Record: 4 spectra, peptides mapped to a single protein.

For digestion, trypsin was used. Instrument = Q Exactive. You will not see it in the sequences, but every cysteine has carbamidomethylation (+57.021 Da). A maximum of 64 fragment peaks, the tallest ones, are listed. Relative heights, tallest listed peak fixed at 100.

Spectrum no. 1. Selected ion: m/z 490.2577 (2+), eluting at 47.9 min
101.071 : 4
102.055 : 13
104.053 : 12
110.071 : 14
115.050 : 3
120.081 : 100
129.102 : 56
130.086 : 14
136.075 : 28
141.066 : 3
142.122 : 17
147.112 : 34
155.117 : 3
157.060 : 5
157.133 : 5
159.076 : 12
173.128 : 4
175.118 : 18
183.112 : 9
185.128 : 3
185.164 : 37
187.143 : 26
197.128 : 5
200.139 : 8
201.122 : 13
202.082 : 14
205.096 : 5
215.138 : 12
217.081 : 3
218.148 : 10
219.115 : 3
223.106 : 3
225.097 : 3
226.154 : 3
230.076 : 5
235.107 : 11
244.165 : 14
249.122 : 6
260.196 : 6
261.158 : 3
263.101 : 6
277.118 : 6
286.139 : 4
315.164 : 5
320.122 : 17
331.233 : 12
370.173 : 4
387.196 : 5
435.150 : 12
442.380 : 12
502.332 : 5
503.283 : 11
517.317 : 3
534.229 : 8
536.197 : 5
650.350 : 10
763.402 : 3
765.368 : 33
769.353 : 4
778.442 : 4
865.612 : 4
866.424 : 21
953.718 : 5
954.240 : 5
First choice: ITDFGDLAK
Estimated confidence: 0.99
Interpreted peaks:
* 147.112 = y_1
* 218.148 = y_2
* 331.233 = y_3
* 503.283 = y_5
* 650.350 = y_6
* 765.368 = y_7
* 866.424 = y_8
* 215.138 = b_2
* 129.102 = y_1-H2O
* 130.086 = y_1-NH3
* 200.139 = y_2-H2O
* 201.122 = y_2-NH3
* 197.128 = b_2-H2O
* 187.143 = a_2
* 157.133 = internal LA-CO
* 185.128 = internal LA
* 205.096 = internal FG
* 217.081 = internal TD
* 235.107 = internal DF-CO
* 263.101 = internal DF
* 286.139 = internal GDL
* 320.122 = internal DFG
* 435.150 = internal DFGD
* 120.081 = immonium F

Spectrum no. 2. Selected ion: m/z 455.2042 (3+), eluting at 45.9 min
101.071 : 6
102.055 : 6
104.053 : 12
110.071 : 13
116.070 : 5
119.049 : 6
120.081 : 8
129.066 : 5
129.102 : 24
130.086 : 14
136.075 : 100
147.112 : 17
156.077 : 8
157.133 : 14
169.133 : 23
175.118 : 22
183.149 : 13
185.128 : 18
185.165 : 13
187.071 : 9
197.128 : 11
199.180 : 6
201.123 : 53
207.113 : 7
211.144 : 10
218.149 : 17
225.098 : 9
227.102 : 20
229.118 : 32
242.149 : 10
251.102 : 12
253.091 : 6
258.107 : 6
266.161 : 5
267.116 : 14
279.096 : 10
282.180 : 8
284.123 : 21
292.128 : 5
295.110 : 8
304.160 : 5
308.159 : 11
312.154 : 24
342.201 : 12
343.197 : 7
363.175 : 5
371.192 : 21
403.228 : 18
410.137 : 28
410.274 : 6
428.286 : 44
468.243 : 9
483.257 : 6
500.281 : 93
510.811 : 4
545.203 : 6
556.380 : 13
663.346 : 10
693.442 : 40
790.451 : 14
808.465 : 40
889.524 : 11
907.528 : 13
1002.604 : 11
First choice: MYDYQYPVER
Estimated confidence: 0.99
Interpreted peaks:
* 175.118 = y_1
* 304.160 = y_2
* 403.228 = y_3
* 500.281 = y_4
* 663.346 = y_5
* 295.110 = b_2
* 410.137 = b_3
* 483.257 = y_4-NH3
* 267.116 = a_2
* 101.071 = immonium Q
* 102.055 = immonium E
* 104.053 = immonium M
* 136.075 = immonium Y
Apparently also in the isolation window: LAGEPVDILVNHKPIAK, 4+, precursor 454.27. Ions: y_1 147.112, b_2 185.128, y_2 218.149, b_3 242.149, b_4 371.192, y_4 428.286, b_5 468.243, y_5 556.380, y_6 693.442

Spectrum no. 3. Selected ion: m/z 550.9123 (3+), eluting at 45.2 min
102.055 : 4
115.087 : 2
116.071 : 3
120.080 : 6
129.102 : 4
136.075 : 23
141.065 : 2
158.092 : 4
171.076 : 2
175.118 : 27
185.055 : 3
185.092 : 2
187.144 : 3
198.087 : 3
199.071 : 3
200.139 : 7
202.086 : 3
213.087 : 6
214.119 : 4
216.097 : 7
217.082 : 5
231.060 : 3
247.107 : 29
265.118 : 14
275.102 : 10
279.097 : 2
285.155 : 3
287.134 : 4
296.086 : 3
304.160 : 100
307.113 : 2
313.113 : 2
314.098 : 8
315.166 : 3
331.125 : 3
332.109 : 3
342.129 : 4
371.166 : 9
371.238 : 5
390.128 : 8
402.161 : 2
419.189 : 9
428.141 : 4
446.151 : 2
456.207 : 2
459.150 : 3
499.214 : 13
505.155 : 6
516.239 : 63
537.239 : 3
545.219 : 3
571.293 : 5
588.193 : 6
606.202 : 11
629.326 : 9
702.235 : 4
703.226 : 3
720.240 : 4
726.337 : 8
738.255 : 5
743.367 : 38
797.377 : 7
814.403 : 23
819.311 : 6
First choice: EYDDTNVANLPDER
Estimated confidence: 0.99
Interpreted peaks:
* 175.118 = y_1
* 304.160 = y_2
* 419.189 = y_3
* 516.239 = y_4
* 629.326 = y_5
* 315.166 = y_5^2
* 743.367 = y_6
* 814.403 = y_7
* 738.255 = b_6
* 158.092 = y_1-NH3
* 287.134 = y_2-NH3
* 402.161 = y_3-NH3
* 499.214 = y_4-NH3
* 726.337 = y_6-NH3
* 797.377 = y_7-NH3
* 275.102 = b_2-H2O
* 390.128 = b_3-H2O
* 505.155 = b_4-H2O
* 606.202 = b_5-H2O
* 720.240 = b_6-H2O
* 819.311 = b_7-H2O
* 102.055 = a_1
* 265.118 = a_2
* 185.092 = internal PD-CO
* 198.087 = internal TN-H2O
* 199.071 = internal DT-H2O
* 213.087 = internal PD
* 214.119 = internal NV
* 216.097 = internal TN
* 217.082 = internal DT
* 231.060 = internal DD
* 279.097 = internal YD
* 285.155 = internal NVA
* 313.113 = internal DTN-H2O
* 314.098 = internal DDT-H2O
* 331.125 = internal DTN
* 332.109 = internal DDT
* 342.129 = internal PDE
* 446.151 = internal DDTN
* 136.075 = immonium Y

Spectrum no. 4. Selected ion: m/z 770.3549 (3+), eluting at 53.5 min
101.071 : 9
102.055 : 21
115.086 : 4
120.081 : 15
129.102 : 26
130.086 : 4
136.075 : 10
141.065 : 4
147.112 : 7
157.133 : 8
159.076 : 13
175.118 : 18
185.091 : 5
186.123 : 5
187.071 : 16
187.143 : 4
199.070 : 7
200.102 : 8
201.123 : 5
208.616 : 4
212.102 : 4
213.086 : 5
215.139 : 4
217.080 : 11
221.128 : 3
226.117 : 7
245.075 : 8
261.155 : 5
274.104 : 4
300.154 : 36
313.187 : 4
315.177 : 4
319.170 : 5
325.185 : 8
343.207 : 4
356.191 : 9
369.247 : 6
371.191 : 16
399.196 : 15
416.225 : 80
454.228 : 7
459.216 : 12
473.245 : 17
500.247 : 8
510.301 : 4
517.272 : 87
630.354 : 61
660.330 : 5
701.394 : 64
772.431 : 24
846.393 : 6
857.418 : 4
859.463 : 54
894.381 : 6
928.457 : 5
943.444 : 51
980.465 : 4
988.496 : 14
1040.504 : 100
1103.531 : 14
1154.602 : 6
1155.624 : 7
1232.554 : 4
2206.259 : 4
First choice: ADIAQTFGSGEEDESAAITPSGR
Estimated confidence: 0.98
Interpreted peaks:
* 175.118 = y_1
* 319.170 = y_3
* 416.225 = y_4
* 208.616 = y_4^2
* 517.272 = y_5
* 630.354 = y_6
* 701.394 = y_7
* 772.431 = y_8
* 859.463 = y_9
* 988.496 = y_10
* 1103.531 = y_11
* 187.071 = b_2
* 300.154 = b_3
* 371.191 = b_4
* 399.196 = y_4-NH3
* 200.102 = y_4-NH3^2
* 500.247 = y_5-NH3
* 159.076 = a_2
* 185.091 = internal PS
* 187.143 = internal IT-CO
* 199.070 = internal ES-H2O
* 215.139 = internal IT
* 217.080 = internal ES
* 245.075 = internal ED
* 274.104 = internal SGE
* 313.187 = internal IAQ
* 101.071 = immonium Q
* 102.055 = immonium E
* 120.081 = immonium F
Apparently also in the isolation window: GKPAGVETGMLILPPGEGVNGGEK, 3+, precursor 769.74. Ions: y_1 147.112, b_2 186.123, b_6 510.301, y_7 660.330, y_9 846.393, b_10 928.457, y_10 943.444, y_11 1040.504

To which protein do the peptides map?
Cytoplasmic filament protein A (HMPREF9195_01618, A0AA87TEN0, Treponema medium).

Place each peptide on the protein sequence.
EYDDTNVANLPDER (372-385), ITDFGDLAK (436-444), MYDYQYPVER (511-520), ADIAQTFGSGEEDESAAITPSGR (601-623).

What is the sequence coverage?
In residues: 56 of 680, or 8%.